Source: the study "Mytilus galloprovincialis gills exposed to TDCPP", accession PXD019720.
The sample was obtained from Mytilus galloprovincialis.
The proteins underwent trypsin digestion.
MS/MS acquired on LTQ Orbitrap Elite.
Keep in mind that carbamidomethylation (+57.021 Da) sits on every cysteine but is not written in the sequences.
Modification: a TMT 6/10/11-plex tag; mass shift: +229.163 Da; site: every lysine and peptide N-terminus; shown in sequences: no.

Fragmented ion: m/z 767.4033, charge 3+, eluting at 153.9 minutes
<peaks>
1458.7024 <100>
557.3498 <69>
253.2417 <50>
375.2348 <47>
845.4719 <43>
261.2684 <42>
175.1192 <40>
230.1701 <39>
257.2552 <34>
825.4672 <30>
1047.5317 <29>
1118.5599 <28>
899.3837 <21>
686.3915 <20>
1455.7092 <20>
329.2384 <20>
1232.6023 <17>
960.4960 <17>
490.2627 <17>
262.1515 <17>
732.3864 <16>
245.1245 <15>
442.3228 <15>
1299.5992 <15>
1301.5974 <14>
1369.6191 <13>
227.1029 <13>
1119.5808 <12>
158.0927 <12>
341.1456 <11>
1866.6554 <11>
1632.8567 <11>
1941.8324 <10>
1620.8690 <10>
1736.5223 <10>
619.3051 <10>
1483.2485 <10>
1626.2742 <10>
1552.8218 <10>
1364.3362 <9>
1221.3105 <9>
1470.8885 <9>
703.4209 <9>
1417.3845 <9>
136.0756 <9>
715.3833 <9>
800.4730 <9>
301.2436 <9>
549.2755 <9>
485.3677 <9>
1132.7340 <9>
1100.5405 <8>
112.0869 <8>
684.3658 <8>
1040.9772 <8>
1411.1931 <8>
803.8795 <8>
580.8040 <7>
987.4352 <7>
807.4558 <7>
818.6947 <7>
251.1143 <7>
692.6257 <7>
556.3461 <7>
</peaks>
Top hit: VLDERPENASDIIEDISR
Estimated probability: 0.99
Calculated mass: 2299.1859 Da; Error: +1.0 ppm; Share of listed intensity explained: 58%; Organism: Mytilus galloprovincialis
Marked peaks:
175.1192 y1+
262.1515 y2+
375.2348 y3+
490.2627 y4+
619.3051 y5+
732.3864 y6+
845.4719 y7+
960.4960 y8+
1047.5317 y9+
1118.5599 y10+
1232.6023 y11+
1458.7024 y13+
329.2384 b1+
442.3228 b2+
557.3498 b3+
686.3915 b4+
1455.7092 b11+
158.0927 y1-NH3+
245.1245 y2-NH3+
825.4672 b5-NH3+
301.2436 a1+
227.1029 internal PE
341.1456 internal PEN
112.0869 imm R-NH3
230.1701 tag ion